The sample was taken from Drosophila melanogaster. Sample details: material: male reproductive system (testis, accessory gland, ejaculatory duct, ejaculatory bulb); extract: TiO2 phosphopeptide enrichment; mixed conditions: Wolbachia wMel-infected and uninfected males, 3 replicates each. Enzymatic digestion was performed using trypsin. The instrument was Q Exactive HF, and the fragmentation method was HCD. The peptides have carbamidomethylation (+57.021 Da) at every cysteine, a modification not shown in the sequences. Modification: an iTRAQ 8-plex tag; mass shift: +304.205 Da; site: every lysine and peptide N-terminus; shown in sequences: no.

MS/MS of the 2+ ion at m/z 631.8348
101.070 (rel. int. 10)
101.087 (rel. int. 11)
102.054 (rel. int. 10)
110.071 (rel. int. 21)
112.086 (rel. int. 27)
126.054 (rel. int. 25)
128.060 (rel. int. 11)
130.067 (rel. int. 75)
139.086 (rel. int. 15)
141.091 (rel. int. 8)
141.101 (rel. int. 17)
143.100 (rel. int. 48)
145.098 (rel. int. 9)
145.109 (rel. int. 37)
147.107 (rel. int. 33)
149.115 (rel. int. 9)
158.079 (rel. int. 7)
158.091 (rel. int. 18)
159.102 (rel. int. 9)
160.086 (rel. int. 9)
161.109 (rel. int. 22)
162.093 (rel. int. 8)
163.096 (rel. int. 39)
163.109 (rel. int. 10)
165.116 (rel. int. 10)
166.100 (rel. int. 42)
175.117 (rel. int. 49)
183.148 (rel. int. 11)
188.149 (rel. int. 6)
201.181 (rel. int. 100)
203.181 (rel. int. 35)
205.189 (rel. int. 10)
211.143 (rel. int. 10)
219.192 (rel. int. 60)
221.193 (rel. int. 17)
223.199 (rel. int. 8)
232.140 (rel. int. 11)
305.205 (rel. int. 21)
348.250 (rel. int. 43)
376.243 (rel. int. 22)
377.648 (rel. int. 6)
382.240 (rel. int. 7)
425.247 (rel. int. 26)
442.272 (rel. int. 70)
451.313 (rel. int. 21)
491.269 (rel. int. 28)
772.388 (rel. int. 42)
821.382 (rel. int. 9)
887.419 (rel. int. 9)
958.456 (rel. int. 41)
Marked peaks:
m/z 442.272: y4+
m/z 175.117: y1+
m/z 348.250: a1+
m/z 772.388: y7+
m/z 491.269: b2+
m/z 112.086: Imm-R-NH3
m/z 425.247: y4-NH3+
m/z 376.243: b1+
m/z 158.091: y1-NH3+
m/z 232.140: y2+
m/z 102.054: Imm-E
m/z 821.382: b5+
m/z 887.419: y8+
Putative peptide: ADNSEPLGR
Confidence in the match: 99%
Modifications: only the fixed ones | Chemical formula: C45[13C]7H87N16[15N]O19 | Precursor mass error: -1.5 ppm | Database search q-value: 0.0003 | Species: Drosophila melanogaster | Observed mass: 1261.655 Da | Residues whose order the peaks leave open: N3-E5, P6-L7